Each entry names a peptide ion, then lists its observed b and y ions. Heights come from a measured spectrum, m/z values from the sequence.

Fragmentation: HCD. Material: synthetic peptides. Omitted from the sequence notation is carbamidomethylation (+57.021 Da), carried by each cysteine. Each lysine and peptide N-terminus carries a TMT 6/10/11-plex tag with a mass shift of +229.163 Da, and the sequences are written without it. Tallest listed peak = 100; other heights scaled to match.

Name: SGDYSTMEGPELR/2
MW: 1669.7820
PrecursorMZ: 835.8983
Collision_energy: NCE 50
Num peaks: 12
175.12 72 y1
288.20 39 y2
317.20 15 b1
374.22 10 b2
489.25 100 b3
514.30 4 y4
571.32 14 y5
652.31 19 b4
739.35 22 b5
831.40 2 y7
840.39 11 b6
971.43 2 b7

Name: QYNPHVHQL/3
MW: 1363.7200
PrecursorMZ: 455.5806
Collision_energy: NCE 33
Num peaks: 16
132.10 18 y1
260.16 3 y2
317.18 1 y5 2+
358.23 24 b1
365.70 3 y6 2+
397.22 100 y3
484.76 8 b6 2+
496.29 3 y4
521.29 21 b2
553.29 7 b7 2+
633.35 1 y5
635.34 22 b3
730.40 2 y6
732.39 2 b4
869.45 3 b5
968.52 4 b6

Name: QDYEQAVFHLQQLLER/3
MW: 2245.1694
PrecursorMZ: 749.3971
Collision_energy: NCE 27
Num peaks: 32
120.08 19 imm(F)
175.12 28 y1
304.16 6 y2
358.23 5 b1
417.25 11 y3
473.26 24 b2
518.80 52 y8 2+
530.33 14 y4
592.33 30 y9 2+
636.32 26 b3
641.87 5 y10 2+
658.39 22 y5
674.33 41 b9 2+
677.39 5 y11 2+
730.87 9 b10 2+
741.41 5 y12 2+
765.36 39 b4
786.45 79 y6
794.90 15 b11 2+
858.93 16 b12 2+
887.47 4 y14 2+
893.42 38 b5
899.53 100 y7
915.47 13 b13 2+
964.46 82 b6
972.01 4 b14 2+
1036.59 79 y8
1063.53 72 b7
1183.66 66 y9
1210.59 55 b8
1282.73 12 y10
1353.76 5 y11

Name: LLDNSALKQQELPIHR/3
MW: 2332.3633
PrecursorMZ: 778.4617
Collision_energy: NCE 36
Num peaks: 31
175.12 100 y1
312.18 16 y2
343.25 50 b1
425.26 3 y3
456.34 19 b2
522.31 48 y4
571.37 66 b3
635.40 44 y5
657.41 39 b8 2+
685.41 11 b4
689.41 18 y9 2+
721.44 18 b9 2+
745.95 25 y10 2+
764.44 14 y6
772.44 39 b5
781.47 10 y11 2+
785.47 20 b10 2+
824.99 10 y12 2+
843.48 18 b6
849.99 82 b11 2+
882.01 58 y13 2+
892.50 29 y7
906.54 64 b12 2+
939.52 22 y14 2+
955.06 13 b13 2+
956.56 14 b7
996.07 37 y15 2+
1011.60 30 b14 2+
1020.56 26 y8
1080.13 41 b15 2+
1377.82 8 y9